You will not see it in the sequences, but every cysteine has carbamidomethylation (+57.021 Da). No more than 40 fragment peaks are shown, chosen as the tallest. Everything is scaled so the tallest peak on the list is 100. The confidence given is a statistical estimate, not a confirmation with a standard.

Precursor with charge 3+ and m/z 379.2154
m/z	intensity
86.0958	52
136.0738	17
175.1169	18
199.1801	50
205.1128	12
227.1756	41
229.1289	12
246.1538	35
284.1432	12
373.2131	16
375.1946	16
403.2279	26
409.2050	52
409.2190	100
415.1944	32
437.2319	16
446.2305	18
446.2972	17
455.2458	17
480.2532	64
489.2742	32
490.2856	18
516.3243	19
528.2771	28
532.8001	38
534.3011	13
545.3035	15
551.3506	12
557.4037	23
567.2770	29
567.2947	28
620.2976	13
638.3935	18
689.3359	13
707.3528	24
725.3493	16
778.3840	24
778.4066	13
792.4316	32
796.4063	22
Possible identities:
1. LIIAGTSAYAR - 99%
Mods: none | Formula: C51H86N14O15 | Calculated monoisotopic mass: 1134.6397 Da | Backbone bonds with an ion: 8 of 10 | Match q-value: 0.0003 | Species: Homo sapiens | Order taken from the database: G5-T6
Assigned peaks: 175.12: y1, 246.15: y2, 409.22: y3, 205.11: y3++, 480.25: y4, 567.29: y5, 284.14: y5++, 725.35: y7, 796.41: y8, 455.25: y9++, 227.18: b2, 229.13: y2-NH3, 707.35: y7-H2O, 778.38: y8-H2O, 446.23: y9-H2O++, 551.35: b6-H2O, 638.39: b7-H2O, 199.18: a2, 373.21: precursor-H2O+++, 86.10: immonium L/I, 136.07: immonium Y

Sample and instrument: Organism: Homo sapiens. Sample conditions: strain: 201B7 induced pluripotent stem cell line (passage 32); material: cell lysate tryptic digest. Proteolysis was carried out with trypsin. The mass spectrometer was TripleTOF 5600.